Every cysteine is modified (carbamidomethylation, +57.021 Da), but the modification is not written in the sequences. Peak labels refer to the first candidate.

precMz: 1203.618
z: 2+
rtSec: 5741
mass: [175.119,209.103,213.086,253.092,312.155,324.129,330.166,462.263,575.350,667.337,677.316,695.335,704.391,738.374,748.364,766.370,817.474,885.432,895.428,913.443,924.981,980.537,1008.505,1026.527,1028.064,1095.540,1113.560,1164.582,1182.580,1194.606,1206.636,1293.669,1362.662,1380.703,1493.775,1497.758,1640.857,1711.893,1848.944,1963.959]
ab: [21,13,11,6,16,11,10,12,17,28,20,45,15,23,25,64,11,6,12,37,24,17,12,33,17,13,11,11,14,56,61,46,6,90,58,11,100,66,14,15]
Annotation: y_1 +R (175.119) | y_4 +SSL (462.263) | y_5 +L (575.350) | y_6 +E (704.391) | y_7 +L (817.474) | y_8 +Y (980.537) | y_10 +PE (1206.636) | y_11 +S (1293.669) | y_12 +S (1380.703) | y_13 +L (1493.775) | y_14 +F (1640.857) | y_15 +A (1711.893) | y_16 +H (1848.944) | y_16²⁺ (924.981) | y_17 +D (1963.959) | b_3 +ETV (330.166) | b_6 +LDH (695.335) | b_7 +A (766.370) | b_8 +F (913.443) | b_9 +L (1026.527) | b_10 +S (1113.560) | b_2-H2O (213.086) | b_3-H2O (312.155) | b_6-H2O (677.316) | b_7-H2O (748.364) | b_8-H2O (895.428) | b_9-H2O (1008.505) | b_10-H2O (1095.540) | b_11-H2O (1182.580) | a_6 (667.337) | a_7 (738.374) | parent-H2O²⁺ (1194.606) | internal HA (209.103) | internal DH (253.092) | internal DHA (324.129)
Assignment: ETVLDHAFLSSPEYLELSSLR
Conf.: confident, 99%
Elemental formula: C108H168N26O36 | Intensity explained: 95% | Backbone bonds with an ion: 15 of 20 | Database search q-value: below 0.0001 | Protein match: DNA gyrase subunit B (gyrB, Q1DFM8) | Location: 685-705 | Taxon: Myxococcus xanthus | Measured neutral mass: 2405.221 Da | Stretches of unproven order: E1-V3, P12-E13, S18-L20

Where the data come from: Sample: Myxococcus xanthus DK 1622. The study asks how PilY1 and four minor pilins contribute to type IVa pilus extension in Myxococcus xanthus. Label-free proteomics was used on whole-cell extracts of cells grown on CTT agar and on pull-downs of tagged PilY1.3 or PilW3 against tagged GFP controls, to find interaction partners within the pilus machine. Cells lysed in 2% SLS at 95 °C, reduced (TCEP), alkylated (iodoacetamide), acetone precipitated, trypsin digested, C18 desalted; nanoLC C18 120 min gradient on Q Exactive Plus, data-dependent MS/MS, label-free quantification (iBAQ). Recorded for this sample: strain: DK1622 derivative. The proteins underwent trypsin digestion.